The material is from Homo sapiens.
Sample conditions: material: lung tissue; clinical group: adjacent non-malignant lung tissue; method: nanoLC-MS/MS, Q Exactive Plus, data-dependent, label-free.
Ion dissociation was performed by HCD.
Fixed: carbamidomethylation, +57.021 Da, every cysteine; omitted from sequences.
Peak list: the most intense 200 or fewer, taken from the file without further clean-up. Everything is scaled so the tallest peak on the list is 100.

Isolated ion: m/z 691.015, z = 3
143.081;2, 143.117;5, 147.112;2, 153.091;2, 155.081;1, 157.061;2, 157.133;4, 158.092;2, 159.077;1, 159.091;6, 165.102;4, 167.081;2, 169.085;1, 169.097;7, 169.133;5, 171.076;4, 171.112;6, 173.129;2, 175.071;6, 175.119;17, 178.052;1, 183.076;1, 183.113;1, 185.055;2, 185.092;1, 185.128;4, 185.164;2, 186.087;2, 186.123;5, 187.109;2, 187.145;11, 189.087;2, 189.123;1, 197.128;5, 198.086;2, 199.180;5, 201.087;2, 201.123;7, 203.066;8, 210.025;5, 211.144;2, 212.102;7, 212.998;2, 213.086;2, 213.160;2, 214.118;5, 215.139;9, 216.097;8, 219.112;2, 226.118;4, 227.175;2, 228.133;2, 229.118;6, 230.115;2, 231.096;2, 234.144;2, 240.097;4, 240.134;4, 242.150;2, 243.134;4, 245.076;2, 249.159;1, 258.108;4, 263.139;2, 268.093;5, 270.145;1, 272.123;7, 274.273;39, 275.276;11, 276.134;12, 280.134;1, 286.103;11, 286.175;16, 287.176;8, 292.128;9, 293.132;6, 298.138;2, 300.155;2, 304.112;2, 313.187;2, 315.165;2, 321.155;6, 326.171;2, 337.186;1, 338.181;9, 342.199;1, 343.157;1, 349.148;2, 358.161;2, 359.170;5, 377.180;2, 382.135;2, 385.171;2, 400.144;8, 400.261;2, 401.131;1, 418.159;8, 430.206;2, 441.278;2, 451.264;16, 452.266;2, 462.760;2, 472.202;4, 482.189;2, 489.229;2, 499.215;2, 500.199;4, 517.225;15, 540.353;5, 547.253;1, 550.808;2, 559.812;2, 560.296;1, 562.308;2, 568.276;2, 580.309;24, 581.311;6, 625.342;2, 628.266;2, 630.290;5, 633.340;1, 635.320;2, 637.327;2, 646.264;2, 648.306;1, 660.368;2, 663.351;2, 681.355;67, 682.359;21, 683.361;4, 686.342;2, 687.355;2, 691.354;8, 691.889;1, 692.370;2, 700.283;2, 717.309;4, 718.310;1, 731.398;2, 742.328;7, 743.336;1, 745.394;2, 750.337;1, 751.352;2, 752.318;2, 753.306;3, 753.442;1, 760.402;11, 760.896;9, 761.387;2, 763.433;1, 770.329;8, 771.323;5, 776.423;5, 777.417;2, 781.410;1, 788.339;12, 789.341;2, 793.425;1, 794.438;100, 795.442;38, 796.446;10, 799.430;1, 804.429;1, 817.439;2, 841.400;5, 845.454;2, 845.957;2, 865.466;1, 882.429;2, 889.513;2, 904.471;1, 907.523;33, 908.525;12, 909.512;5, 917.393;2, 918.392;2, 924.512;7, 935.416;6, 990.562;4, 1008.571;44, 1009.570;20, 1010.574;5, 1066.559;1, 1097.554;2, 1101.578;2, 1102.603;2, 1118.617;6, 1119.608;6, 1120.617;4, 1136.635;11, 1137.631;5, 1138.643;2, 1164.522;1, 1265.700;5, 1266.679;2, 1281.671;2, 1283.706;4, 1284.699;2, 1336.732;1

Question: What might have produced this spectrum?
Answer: DSTNVEAAFQTILTEIYR (0.99)

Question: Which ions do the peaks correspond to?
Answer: internal AA 143.081, y1-NH3 158.092, internal ST-H2O 171.076, a2 175.071, y1 175.119, internal EA-H2O 183.076, b2-H2O 185.055, internal NV-CO 186.123, internal TI-CO 187.145, internal ST 189.087, internal TI-H2O 197.128, internal TN-H2O 198.086, internal IL-CO 199.180, internal EA 201.087, internal VE-CO 201.123, b2 203.066, internal QT-H2O 212.102, internal TE-H2O 213.086, internal NV 214.118, internal TI 215.139, internal TN 216.097, internal AF 219.112, internal IL 227.175, internal VE 229.118, internal QT 230.115, internal TE 231.096, internal EI 243.134, internal EAA 272.123, internal FQ 276.134, b3-H2O 286.103, internal VEA 300.155, b3 304.112, internal TNV 315.165, y2-NH3 321.155, y2 338.181, internal FQT-H2O 359.170, internal FQT 377.180, b4-H2O 400.144, b4-NH3 401.131, b4 418.159, y3 451.264, y3 13C 452.266, a5 489.229, b5-H2O 499.215, b5-NH3 500.199, b5 517.225, y9-H2O²⁺ 559.812, y4 580.309, y4 13C 581.311, y10-H2O²⁺ 633.340, b6 646.264, y5-H2O 663.351, y5 681.355, y5 13C 682.359, y5 13C2 683.361, b7-NH3 700.283, b7 717.309, b7 13C 718.310, b8-H2O 770.329, b8-NH3 771.323, y6-H2O 776.423, y6-NH3 777.417, b8 788.339, b8 13C 789.341, y6 794.438, y6 13C 795.442, y6 13C2 796.446, y7-H2O 889.513, y7 907.523, y7 13C 908.525, b9-H2O 917.393, b9-H2O 13C 918.392, b9 935.416, y8-H2O 990.562, y8 1008.571, y8 13C 1009.570, y8 13C2 1010.574, y9-H2O 1118.617, y9 1136.635, y9 13C 1137.631, y9 13C2 1138.643, b11 1164.522, y10-H2O 1265.700, y10-NH3 1266.679, y10 1283.706, y10 13C 1284.699, y11-H2O 1336.732

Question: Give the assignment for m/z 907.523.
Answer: What appears at m/z 907.523 is y7, namely the last 7 residues (ILTEIYR), charge 1+.